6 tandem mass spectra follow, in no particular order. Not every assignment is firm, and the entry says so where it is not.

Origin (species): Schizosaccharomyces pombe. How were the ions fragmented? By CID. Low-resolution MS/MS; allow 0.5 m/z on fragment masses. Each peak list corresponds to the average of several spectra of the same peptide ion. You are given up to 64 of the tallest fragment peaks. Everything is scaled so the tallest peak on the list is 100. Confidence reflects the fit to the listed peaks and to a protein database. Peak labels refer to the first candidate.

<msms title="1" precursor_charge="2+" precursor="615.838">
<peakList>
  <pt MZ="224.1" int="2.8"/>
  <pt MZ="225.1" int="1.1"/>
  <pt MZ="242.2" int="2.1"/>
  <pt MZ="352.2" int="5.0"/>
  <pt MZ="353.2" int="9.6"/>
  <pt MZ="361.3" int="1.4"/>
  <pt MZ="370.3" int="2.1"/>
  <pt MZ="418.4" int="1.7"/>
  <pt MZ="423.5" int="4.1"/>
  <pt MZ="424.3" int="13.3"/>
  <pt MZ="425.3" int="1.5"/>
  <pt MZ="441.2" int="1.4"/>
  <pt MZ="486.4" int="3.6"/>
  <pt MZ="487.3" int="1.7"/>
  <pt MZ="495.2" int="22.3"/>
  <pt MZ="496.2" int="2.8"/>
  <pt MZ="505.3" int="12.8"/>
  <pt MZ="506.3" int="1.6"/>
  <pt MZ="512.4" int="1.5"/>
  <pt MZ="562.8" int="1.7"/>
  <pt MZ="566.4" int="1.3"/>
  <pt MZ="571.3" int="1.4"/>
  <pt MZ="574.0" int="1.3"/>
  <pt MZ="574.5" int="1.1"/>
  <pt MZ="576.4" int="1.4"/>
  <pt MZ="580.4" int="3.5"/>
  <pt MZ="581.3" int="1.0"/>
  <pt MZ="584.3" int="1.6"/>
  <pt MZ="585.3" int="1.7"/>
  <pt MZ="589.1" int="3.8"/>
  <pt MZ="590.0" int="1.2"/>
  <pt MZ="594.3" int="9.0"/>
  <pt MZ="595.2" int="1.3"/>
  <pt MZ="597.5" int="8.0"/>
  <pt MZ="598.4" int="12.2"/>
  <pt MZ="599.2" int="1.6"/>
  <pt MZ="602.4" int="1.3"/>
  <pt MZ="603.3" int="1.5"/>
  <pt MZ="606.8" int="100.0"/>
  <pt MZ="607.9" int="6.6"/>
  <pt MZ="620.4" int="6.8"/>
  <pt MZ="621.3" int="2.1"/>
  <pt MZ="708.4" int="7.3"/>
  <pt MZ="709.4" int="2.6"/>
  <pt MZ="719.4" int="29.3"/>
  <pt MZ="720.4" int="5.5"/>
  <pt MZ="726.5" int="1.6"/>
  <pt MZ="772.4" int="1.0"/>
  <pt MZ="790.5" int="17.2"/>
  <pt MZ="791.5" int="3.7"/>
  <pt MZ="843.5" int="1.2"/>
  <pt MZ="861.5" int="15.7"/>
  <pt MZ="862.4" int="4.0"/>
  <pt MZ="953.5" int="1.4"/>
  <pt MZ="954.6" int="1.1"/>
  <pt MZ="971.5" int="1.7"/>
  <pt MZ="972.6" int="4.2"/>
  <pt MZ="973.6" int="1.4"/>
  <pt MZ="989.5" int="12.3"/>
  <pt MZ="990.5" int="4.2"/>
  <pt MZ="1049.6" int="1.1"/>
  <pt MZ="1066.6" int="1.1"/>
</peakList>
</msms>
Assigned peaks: 505.3 is y5; 620.4 is y6 +D; 719.4 is y7 +V; 790.5 is y8 +A; 861.5 is y9 +A; 989.5 is y10 +Q; 370.3 is b3 +QLQ; 972.6 is y10-NH3; 224.1 is b2-H2O; 352.2 is b3-H2O; 353.2 is b3-NH3; 424.3 is b4-NH3; 594.3 is b6-NH3; 708.4 is b7-H2O; 495.2 is b5-NH3 or y10^2; 606.8 is precursor-H2O^2; 425.3 is b4-NH3 iso1; 506.3 is y5 iso1; 595.2 is b6-NH3 iso1; 621.3 is y6 iso1; 720.4 is y7 iso1; 791.5 is y8 iso1; 862.4 is y9 iso1; 973.6 is y10-NH3 iso1; 990.5 is y10 iso1
Peptide: QLQAAVDSGTLK
Estimated probability: 99%
Lower-ranked matches: none found
Modified residues: none
Chemical formula: C52H91N15O19
Intensity explained: 77%

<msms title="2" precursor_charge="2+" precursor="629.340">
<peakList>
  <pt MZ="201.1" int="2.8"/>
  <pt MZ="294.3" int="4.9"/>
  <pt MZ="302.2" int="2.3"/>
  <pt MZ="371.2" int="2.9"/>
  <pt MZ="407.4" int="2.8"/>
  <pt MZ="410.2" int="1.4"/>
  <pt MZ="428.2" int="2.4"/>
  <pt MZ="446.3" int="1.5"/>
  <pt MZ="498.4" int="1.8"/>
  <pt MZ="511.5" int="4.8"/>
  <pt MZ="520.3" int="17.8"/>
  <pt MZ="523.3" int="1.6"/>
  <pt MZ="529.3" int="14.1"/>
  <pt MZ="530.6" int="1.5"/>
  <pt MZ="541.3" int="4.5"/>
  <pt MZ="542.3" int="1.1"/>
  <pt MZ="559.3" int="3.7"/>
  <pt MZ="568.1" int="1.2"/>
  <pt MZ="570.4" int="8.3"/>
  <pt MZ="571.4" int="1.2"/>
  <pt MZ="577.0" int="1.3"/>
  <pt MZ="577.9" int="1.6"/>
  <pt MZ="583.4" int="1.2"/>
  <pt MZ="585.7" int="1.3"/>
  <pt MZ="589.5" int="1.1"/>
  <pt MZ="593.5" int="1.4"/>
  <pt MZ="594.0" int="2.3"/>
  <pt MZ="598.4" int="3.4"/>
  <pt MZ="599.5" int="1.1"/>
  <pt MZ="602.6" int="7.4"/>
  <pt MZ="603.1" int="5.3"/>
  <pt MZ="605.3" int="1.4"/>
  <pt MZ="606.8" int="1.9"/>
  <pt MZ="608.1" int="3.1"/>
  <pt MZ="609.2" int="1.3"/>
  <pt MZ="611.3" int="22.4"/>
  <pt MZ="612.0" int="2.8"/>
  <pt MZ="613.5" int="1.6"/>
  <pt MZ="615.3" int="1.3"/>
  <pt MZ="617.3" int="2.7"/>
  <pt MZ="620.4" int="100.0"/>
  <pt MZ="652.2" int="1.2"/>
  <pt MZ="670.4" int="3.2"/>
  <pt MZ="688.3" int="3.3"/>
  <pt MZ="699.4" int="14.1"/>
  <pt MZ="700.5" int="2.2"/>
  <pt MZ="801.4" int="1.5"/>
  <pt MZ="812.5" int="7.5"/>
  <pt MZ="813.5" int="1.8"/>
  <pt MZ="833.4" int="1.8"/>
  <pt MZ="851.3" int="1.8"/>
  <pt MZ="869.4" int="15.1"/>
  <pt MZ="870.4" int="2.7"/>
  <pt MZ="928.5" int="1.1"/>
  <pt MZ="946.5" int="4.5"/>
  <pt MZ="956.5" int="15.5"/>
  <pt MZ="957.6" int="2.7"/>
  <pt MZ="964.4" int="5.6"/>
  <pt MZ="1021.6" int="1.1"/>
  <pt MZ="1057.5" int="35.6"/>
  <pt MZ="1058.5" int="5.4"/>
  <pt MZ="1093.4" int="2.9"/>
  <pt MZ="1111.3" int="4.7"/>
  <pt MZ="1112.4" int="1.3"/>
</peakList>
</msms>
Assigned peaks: 294.3 is y2 +FK; 407.4 is y3 +L; 570.4 is y4 +Y; 699.4 is y5 +E; 812.5 is y6 +I; 869.4 is y7 +G; 956.5 is y8 +S; 1057.5 is y9 +T; 529.3 is y9^2; 201.1 is b2 +SL; 302.2 is b3 +T; 559.3 is b6 +SGI; 688.3 is b7 +E; 964.4 is b9 +YL; 520.3 is y9-H2O^2; 371.2 is b4-H2O; 428.2 is b5-H2O; 541.3 is b6-H2O; 670.4 is b7-H2O; 946.5 is b9-H2O; 1093.4 is b10-H2O; 620.4 is precursor-H2O^2; 542.3 is b6-H2O iso1; 571.4 is y4 iso1; 700.5 is y5 iso1; 813.5 is y6 iso1; 870.4 is y7 iso1; 957.6 is y8 iso1; 1058.5 is y9 iso1
Peptide: SLTSGIEYLFK
Estimated probability: 99%
Lower-ranked matches: none found
Modified residues: none
Chemical formula: C59H92N12O18
Intensity explained: 76%

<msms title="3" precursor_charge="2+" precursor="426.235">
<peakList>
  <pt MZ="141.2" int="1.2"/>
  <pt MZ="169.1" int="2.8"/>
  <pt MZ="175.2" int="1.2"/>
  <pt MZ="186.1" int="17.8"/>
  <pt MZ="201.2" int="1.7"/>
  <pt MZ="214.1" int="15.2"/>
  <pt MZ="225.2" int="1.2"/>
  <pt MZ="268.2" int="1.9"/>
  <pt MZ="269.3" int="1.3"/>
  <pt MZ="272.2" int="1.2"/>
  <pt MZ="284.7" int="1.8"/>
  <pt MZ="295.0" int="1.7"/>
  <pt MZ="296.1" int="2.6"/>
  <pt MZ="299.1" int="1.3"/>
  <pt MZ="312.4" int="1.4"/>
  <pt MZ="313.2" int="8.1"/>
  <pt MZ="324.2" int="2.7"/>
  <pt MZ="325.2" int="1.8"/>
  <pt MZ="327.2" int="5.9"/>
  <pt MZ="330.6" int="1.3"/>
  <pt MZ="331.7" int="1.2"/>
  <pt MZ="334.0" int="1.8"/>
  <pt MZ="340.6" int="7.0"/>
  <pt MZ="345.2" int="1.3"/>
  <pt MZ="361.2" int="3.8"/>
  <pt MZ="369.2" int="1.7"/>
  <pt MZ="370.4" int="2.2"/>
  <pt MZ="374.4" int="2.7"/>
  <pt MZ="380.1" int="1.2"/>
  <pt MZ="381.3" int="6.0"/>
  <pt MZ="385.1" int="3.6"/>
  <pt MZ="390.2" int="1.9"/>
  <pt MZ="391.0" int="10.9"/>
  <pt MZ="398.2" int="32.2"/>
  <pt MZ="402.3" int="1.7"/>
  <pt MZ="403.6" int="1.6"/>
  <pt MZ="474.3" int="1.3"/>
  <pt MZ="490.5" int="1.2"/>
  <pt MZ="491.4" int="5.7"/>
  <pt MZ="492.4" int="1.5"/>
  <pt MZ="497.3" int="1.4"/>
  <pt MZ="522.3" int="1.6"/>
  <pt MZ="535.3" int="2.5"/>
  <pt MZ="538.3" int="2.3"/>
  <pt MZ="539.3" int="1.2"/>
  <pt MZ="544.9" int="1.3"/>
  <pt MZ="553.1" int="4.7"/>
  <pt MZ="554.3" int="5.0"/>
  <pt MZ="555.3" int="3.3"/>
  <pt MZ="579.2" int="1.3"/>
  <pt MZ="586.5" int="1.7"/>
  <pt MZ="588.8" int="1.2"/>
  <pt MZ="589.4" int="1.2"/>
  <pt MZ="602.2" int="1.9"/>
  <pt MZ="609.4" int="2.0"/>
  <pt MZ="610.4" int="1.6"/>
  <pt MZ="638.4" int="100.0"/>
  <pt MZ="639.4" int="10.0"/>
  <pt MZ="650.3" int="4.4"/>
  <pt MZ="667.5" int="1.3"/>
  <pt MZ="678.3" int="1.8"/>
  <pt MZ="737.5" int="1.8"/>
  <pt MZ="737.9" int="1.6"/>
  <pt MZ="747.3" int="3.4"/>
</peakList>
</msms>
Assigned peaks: 491.4 is y5; 638.4 is y6 +F; 214.1 is b2 +NV; 361.2 is b3 +F; 535.3 is b5 +SS; 186.1 is a2; 492.4 is y5 iso1; 639.4 is y6 iso1
Peptide: NVFSSVAK
Estimated probability: 90%
Lower-ranked matches: none found
Modified residues: none
Chemical formula: C38H62N10O12
Intensity explained: 48%

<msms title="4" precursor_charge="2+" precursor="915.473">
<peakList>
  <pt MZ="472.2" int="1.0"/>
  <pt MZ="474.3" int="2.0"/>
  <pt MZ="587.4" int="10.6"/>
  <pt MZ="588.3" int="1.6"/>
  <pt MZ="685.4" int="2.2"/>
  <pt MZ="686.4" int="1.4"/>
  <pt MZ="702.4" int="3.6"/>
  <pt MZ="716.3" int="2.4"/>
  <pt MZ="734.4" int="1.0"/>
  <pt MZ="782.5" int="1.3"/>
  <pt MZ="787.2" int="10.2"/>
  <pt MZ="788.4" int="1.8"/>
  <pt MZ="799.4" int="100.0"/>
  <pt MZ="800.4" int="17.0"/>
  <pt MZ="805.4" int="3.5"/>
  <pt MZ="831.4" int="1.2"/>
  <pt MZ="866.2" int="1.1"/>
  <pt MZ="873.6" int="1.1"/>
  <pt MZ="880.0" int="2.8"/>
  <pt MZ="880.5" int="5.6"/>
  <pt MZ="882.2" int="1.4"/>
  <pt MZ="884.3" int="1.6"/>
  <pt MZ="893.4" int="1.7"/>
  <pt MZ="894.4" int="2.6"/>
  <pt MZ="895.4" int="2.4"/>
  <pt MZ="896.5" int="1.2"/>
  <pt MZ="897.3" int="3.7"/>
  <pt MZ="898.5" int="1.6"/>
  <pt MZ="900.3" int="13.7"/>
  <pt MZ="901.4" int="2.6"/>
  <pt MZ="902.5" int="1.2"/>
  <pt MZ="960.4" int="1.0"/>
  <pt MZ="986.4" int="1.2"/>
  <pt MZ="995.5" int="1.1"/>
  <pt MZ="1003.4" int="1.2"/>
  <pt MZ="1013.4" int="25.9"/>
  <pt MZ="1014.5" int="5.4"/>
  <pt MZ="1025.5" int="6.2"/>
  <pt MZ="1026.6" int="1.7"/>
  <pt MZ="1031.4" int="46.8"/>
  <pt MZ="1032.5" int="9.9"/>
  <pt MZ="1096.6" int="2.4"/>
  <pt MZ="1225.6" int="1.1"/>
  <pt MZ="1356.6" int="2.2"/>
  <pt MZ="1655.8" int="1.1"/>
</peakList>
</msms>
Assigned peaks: 474.3 is y4; 587.4 is y5 +L; 702.4 is y6 +D; 799.4 is y7 +P; 1025.5 is y9 +LL; 1096.6 is y10 +A; 805.4 is b8; 1031.4 is b10 +LL; 1356.6 is b13 +PDL; 1655.8 is b16 +NNA; 685.4 is y6-NH3; 894.4 is y8-H2O; 716.3 is b7-H2O; 787.2 is b8-H2O; 900.3 is b9-H2O; 1013.4 is b10-H2O; 588.3 is y5 iso1; 800.4 is y7 iso1; 901.4 is b9-H2O iso1; 1014.5 is b10-H2O iso1; 1026.6 is y9 iso1; 1032.5 is b10 iso1
Peptide: SLFAADEALLPDLNNAR
Estimated probability: 99%
Lower-ranked matches: none found
Modified residues: none
Chemical formula: C80H128N22O27
Intensity explained: 88%

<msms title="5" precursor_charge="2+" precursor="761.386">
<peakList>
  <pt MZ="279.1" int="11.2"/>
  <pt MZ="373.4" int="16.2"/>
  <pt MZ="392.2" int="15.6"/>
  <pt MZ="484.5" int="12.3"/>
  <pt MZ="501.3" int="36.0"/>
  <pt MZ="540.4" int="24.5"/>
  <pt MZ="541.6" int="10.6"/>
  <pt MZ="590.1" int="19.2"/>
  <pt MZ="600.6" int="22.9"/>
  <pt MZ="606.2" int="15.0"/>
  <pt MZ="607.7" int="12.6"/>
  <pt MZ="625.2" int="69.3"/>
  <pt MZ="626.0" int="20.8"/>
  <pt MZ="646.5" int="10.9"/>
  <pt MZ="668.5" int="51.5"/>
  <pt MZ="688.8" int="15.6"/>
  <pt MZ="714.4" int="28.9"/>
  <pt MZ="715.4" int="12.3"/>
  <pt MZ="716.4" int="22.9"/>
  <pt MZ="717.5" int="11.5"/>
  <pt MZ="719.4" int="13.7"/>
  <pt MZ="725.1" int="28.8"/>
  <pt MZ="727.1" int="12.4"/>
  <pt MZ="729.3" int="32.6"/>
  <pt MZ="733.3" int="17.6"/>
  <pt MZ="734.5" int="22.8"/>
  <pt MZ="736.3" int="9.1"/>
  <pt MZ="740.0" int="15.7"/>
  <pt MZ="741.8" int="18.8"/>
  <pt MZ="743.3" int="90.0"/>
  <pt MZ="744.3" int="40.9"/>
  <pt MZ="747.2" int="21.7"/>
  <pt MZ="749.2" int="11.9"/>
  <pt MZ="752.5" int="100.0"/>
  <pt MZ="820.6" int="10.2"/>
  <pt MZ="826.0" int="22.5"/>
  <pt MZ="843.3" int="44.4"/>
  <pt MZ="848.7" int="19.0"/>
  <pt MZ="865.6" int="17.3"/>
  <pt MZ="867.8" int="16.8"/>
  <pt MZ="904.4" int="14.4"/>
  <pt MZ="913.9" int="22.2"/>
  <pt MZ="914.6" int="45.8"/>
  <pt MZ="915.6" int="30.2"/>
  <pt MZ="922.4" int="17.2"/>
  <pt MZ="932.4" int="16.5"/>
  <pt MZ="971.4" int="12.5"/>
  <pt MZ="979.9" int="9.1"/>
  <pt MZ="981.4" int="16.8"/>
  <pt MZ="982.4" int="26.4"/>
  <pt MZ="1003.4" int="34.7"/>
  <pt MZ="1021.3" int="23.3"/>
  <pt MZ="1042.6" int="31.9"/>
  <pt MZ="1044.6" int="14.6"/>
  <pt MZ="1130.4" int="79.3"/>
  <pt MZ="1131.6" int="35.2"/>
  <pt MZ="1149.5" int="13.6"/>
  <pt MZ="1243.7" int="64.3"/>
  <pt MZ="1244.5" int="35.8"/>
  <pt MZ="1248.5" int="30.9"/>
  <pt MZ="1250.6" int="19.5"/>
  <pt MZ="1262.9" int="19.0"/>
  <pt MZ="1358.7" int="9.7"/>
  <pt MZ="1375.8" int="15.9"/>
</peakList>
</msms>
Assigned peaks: 373.4 is y3 +ILK; 501.3 is y4 +Q; 600.6 is y5 +V; 714.4 is y6 +N; 843.3 is y7 +E; 914.6 is y8 +A; 1130.4 is y10 +SE; 1243.7 is y11 +L; 279.1 is b2 +M[Oxidation]M; 392.2 is b3 +L; 922.4 is b8; 1021.3 is b9 +V; 1149.5 is b10 +Q; 1375.8 is b12 +IL; 590.1 is b5-H2O; 904.4 is b8-H2O; 1003.4 is b9-H2O; 1358.7 is b12-NH3; 752.5 is precursor-H2O^2; 715.4 is y6 iso1; 915.6 is y8 iso1; 1131.6 is y10 iso1; 1244.5 is y11 iso1
Peptide: M[Oxidation]MLSEAENVQILK
Estimated probability: 70%
Lower-ranked matches: MM[Oxidation]LSEAENVQILK - 25%
The peaks do not settle the modification site.

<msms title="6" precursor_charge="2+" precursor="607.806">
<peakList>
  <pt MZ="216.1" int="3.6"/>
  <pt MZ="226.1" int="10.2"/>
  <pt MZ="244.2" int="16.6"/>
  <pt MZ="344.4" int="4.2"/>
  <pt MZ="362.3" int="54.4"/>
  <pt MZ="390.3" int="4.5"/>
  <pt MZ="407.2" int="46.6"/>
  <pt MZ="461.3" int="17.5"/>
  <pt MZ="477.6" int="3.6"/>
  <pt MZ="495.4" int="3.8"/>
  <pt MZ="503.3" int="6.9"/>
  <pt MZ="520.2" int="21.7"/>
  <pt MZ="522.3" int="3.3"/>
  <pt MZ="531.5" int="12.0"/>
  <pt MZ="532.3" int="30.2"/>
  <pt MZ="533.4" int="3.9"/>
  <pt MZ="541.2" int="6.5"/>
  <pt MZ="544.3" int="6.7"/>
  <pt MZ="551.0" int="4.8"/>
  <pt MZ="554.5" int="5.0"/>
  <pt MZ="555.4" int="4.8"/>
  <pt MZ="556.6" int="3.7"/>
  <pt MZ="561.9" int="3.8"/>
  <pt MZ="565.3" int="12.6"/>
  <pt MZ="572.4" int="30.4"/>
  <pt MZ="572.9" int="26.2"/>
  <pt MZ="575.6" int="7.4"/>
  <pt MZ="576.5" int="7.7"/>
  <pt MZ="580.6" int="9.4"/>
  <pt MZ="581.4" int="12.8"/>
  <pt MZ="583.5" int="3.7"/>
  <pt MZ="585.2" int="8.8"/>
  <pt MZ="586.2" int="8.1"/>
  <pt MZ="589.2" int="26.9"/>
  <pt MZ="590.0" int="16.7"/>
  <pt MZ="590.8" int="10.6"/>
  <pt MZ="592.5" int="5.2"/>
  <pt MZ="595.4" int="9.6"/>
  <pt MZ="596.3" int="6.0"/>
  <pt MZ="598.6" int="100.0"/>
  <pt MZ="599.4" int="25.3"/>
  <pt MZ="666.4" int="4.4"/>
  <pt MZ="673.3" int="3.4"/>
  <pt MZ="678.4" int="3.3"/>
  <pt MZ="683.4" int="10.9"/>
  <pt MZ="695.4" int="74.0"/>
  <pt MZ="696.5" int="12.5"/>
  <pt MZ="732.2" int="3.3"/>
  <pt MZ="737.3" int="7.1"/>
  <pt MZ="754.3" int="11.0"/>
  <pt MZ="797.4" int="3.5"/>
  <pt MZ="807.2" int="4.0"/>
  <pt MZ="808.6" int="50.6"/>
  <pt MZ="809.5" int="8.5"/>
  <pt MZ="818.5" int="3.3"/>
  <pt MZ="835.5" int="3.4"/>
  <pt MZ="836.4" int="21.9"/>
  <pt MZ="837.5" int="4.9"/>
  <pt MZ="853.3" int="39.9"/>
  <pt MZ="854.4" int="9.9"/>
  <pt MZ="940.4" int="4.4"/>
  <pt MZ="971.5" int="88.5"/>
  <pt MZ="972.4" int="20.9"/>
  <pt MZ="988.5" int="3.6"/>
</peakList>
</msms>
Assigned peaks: 362.3 is y3 +SQK; 461.3 is y4 +V; 532.3 is y5 +A; 695.4 is y6 +Y; 808.6 is y7 +L; 971.5 is y8 +Y; 551.0 is y9^2 +E; 244.2 is b2 +NE; 407.2 is b3 +Y; 520.2 is b4 +L; 683.4 is b5 +Y; 754.3 is b6 +A; 853.3 is b7 +V; 940.4 is b8 +S; 678.4 is y6-NH3; 226.1 is b2-H2O; 390.3 is b3-NH3; 503.3 is b4-NH3; 666.4 is b5-NH3; 737.3 is b6-NH3; 835.5 is b7-H2O; 836.4 is b7-NH3; 216.1 is a2; 598.6 is precursor-H2O^2; 533.4 is y5 iso1; 696.5 is y6 iso1; 809.5 is y7 iso1; 837.5 is b7-NH3 iso1; 854.4 is b7 iso1; 972.4 is y8 iso1
Peptide: NEYLYAVSQK
Estimated probability: 99%
Lower-ranked matches: none found
Modified residues: none
Chemical formula: C55H83N13O18
Intensity explained: 69%